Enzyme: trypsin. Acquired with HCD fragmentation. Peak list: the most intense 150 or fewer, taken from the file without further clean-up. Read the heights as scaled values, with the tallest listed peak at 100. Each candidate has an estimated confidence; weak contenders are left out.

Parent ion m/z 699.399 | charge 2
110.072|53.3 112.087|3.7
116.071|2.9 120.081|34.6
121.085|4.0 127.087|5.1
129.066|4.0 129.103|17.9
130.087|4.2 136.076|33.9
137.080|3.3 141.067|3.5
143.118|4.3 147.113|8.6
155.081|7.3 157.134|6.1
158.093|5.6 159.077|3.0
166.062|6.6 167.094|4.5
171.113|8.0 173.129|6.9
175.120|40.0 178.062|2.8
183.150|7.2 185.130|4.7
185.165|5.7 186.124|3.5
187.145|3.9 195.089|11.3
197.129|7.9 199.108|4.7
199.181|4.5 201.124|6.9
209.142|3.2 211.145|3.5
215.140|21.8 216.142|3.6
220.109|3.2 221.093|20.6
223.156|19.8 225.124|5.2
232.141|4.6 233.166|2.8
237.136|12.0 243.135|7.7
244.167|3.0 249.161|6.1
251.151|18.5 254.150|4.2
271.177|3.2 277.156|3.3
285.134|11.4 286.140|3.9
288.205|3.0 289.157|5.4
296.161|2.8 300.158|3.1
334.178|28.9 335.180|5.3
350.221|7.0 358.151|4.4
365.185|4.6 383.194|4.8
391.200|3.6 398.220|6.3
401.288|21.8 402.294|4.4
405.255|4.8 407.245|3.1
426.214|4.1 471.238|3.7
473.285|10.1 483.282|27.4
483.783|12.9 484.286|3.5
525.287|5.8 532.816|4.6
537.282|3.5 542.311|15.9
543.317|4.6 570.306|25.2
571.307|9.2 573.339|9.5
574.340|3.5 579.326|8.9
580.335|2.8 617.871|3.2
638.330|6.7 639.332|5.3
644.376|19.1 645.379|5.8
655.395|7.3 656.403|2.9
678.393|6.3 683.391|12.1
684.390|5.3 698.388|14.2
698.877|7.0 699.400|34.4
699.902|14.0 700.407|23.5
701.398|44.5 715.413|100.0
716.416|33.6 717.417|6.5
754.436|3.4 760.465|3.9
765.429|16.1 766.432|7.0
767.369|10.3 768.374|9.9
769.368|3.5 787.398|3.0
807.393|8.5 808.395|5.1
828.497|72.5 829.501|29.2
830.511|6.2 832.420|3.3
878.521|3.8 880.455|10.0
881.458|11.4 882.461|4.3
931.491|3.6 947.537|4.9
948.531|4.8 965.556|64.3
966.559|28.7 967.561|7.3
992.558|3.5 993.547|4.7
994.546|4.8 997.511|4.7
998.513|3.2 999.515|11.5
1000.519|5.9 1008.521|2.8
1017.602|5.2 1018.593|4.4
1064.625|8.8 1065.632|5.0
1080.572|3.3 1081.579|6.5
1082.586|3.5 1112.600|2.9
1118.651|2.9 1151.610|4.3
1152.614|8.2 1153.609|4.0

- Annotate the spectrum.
  110.072,imm(H)
112.087,imm(R-NH3)
129.066,internal-AG
136.076,imm(Y)
137.080,imm(Y)+i
143.118,internal-GL-CO
157.134,internal-IA-CO
158.093,y(1)-NH3
171.113,internal-GL
175.120,y(1)
185.130,internal-IA
209.142,internal-VH-CO
221.093,b(2)
223.156,internal-HI-CO
237.136,internal-VH
251.151,internal-HI
271.177,y(2)-NH3
286.140,internal-GDL
288.205,y(2)
334.178,b(3)
335.180,b(3)+i
350.221,internal-LVH
401.288,y(3)
402.294,y(3)+i
407.245,internal-GLVH
483.282,y(9)(2+)
483.783,y(9)(2+)+i
484.286,y(9)(2+)+2i
532.816,y(10)(2+)
542.311,a(5)
543.317,a(5)+i
570.306,b(5)
571.307,b(5)+i
573.339,y(5)
574.340,y(5)+i
617.871,y(12)(2+)
644.376,y(6)
645.379,y(6)+i
655.395,a(6)
656.403,a(6)+i
683.391,b(6)
684.390,b(6)+i
699.400,precursor(2+)
699.902,precursor(2+)+i
700.407,precursor(2+)+2i
715.413,y(7)
716.416,y(7)+i
717.417,y(7)+2i
828.497,y(8)
829.501,y(8)+i
830.511,y(8)+2i
947.537,y(9)-H2O
965.556,y(9)
966.559,y(9)+i
967.561,y(9)+2i
997.511,b(10)
998.513,b(10)+i
1064.625,y(10)
1065.632,y(10)+i

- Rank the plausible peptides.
  YGLVHIAAGDLLR
Assignment confidence: 0.99

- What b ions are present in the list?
  b2, b3, b5, b6 and b10.

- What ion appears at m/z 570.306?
  Peak at m/z 570.306, assigned b(5): the first 5 residues (YGLVH), charge 1+.

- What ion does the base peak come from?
  m/z 715.413 is labelled y(7), which refers to the last 7 residues (AAGDLLR), charge 1+.

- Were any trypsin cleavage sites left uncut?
  There are none.